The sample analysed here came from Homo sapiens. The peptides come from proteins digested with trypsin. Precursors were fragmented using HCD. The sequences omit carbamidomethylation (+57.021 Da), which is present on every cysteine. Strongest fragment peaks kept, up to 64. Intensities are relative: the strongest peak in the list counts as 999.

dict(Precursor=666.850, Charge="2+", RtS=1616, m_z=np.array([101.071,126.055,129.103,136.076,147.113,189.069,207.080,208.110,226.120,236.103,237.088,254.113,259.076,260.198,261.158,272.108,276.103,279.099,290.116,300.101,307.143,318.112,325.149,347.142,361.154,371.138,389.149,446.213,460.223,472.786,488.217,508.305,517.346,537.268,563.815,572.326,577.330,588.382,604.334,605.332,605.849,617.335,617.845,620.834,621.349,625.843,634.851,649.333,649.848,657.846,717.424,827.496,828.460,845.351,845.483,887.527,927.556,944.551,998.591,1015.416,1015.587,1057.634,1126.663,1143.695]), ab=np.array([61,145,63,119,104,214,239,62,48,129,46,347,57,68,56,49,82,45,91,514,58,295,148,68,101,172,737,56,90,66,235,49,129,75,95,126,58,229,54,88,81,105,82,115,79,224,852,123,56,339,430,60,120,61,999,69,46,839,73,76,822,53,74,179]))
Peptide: [Acetyl]-M[Oxidation]QAVQEATRLK, firm, 99%
Mods: acetylation on the N-terminus and oxidation on M1
Molecular formula: C55H97N17O19S
Calculated mass: 1331.6867 Da
Intensity explained: 70%
Source protein: Plectin (PLEC, Q15149)
Position in protein: 2453-2463
Species: Homo sapiens
Observed mass: 1331.685 Da
Order not fixed by the main ion series: T8-R9
Marked peaks: imm. Q 101.071; y1-H2O 129.103; y1 147.113; b2-CH4SO 254.113; y2 260.198; a2 290.116; b2-H2O 300.101; b2 318.112; b3-CH4SO 325.149; a3 361.154; b3-H2O 371.138; b3 389.149; a4 460.223; b4 488.217; y4 517.346; y10-NH3++ 563.815; y10++ 572.326; y5 588.382; p-CH4SO++ 634.851; p-H2O++ 657.846; y6 717.424; y7-NH3 828.460; y7 845.483; y8 944.551; y9 1015.587